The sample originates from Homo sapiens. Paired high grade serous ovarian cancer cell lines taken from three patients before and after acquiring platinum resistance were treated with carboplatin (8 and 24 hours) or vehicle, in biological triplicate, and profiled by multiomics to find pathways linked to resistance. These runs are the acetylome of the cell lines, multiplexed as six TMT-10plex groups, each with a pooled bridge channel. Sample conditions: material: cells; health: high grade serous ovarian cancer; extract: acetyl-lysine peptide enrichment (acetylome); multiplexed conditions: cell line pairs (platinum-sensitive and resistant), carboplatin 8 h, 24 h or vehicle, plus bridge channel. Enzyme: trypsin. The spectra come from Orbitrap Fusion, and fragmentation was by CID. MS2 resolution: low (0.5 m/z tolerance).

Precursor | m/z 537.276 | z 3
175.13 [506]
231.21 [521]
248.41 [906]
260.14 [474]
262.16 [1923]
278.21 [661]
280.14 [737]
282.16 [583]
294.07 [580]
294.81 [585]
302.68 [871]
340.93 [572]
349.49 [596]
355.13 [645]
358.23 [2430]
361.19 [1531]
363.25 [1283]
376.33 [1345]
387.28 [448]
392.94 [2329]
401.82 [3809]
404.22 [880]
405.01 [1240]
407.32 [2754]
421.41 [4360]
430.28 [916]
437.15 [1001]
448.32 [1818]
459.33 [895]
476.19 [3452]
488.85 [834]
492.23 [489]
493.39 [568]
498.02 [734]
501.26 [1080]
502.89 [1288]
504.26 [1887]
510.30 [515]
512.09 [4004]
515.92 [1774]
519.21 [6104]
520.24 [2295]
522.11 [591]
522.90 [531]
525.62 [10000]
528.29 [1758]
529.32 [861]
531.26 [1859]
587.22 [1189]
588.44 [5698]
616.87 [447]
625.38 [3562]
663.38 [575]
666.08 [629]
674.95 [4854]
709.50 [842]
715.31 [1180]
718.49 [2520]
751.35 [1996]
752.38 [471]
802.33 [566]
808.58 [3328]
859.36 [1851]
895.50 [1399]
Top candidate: (tmt)-GGDQQSGYGK(ac)VSR
ID confidence: 99%
Modifications: a TMT 6/10/11-plex tag on the N-terminus and acetylation on K10
Formula: C64[13C]4H109N20[15N]O24
Monoisotopic mass: 1608.8059 Da
From protein: Isoform 3 of Heterogeneous nuclear ribonucleoprotein D0 (HNRNPD, Q14103-3)
Protein positions: 283-295
Organism: Homo sapiens
Peaks accounted for: y1 = 175.13, y2 = 262.16, y3 = 361.19, y5 = 588.44, y5^2+ = 294.81, y6 = 751.35, y6^2+ = 376.33, y7 = 808.58, y7^2+ = 405.01, y8 = 895.50, y8^2+ = 448.32, b3 = 459.33, b4 = 587.22, b5 = 715.31, b6 = 802.33, b6^2+ = 401.82, b7 = 859.36, b7^2+ = 430.28, b10^2+ = 625.38, b11^2+ = 674.95, b12^2+ = 718.49, b7-H2O^2+ = 421.41, b8-H2O^2+ = 502.89, b12-H2O^2+ = 709.50, b8^2+ or y9^2+ = 512.09, y6 13C = 752.38